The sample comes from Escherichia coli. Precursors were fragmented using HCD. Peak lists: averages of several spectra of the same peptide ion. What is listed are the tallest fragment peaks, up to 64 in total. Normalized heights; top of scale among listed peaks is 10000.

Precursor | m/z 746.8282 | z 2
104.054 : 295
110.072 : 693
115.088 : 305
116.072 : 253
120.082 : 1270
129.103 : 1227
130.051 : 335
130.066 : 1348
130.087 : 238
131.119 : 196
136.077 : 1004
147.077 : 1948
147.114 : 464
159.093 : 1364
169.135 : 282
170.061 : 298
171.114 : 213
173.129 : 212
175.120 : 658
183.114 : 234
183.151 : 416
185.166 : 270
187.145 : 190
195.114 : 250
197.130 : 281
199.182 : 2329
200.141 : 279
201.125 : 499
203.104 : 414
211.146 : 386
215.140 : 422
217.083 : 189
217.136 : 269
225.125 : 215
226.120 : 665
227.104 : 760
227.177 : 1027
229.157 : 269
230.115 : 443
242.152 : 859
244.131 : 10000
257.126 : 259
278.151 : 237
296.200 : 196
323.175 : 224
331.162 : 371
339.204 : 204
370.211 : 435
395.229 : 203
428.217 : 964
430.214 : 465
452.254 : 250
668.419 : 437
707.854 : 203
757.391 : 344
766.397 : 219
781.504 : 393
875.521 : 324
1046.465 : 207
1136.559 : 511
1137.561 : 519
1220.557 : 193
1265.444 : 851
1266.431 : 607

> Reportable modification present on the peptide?
No, there is none to report.

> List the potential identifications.
IQQYDNWDWPQ
Posterior probability: 0.99

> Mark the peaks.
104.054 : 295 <?>
110.072 : 693 <?>
115.088 : 305 <?>
116.072 : 253 <?>
120.082 : 1270 <?>
129.103 : 1227 <?>
130.051 : 335 <y1-17>
130.066 : 1348 <?>
130.087 : 238 <?>
131.119 : 196 <?>
136.077 : 1004 <imm(Y)>
147.077 : 1948 <y1>
147.114 : 464 <?>
159.093 : 1364 <imm(W)>
169.135 : 282 <?>
170.061 : 298 <?>
171.114 : 213 <?>
173.129 : 212 <?>
175.120 : 658 <?>
183.114 : 234 <?>
183.151 : 416 <?>
185.166 : 270 <?>
187.145 : 190 <?>
195.114 : 250 <?>
197.130 : 281 <?>
199.182 : 2329 <?>
200.141 : 279 <?>
201.125 : 499 <?>
203.104 : 414 <?>
211.146 : 386 <?>
215.140 : 422 <?>
217.083 : 189 <?>
217.136 : 269 <?>
225.125 : 215 <b2-17>
226.120 : 665 <y2-18>
227.104 : 760 <y2-17>
227.177 : 1027 <?>
229.157 : 269 <?>
230.115 : 443 <?>
242.152 : 859 <b2>
244.131 : 10000 <y2>
257.126 : 259 <int(QQ)>
278.151 : 237 <?>
296.200 : 196 <?>
323.175 : 224 <?>
331.162 : 371 <?>
339.204 : 204 <?>
370.211 : 435 <b3>
395.229 : 203 <?>
428.217 : 964 <?>
430.214 : 465 <y3>
452.254 : 250 <?>
668.419 : 437 <?>
707.854 : 203 <?>
757.391 : 344 <?>
766.397 : 219 <?>
781.504 : 393 <?>
875.521 : 324 <?>
1046.465 : 207 <?>
1136.559 : 511 <?>
1137.561 : 519 <?>
1220.557 : 193 <?>
1265.444 : 851 <?>
1266.431 : 607 <?>

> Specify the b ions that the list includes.
b2 and b3.

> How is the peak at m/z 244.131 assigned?
The signal at m/z 244.131 is annotated y2: the last 2 residues (PQ), charge 1+.

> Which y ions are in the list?
y1, y2 and y3.

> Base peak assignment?
The peak at m/z 244.131 is y2: the last 2 residues (PQ), charge 1+.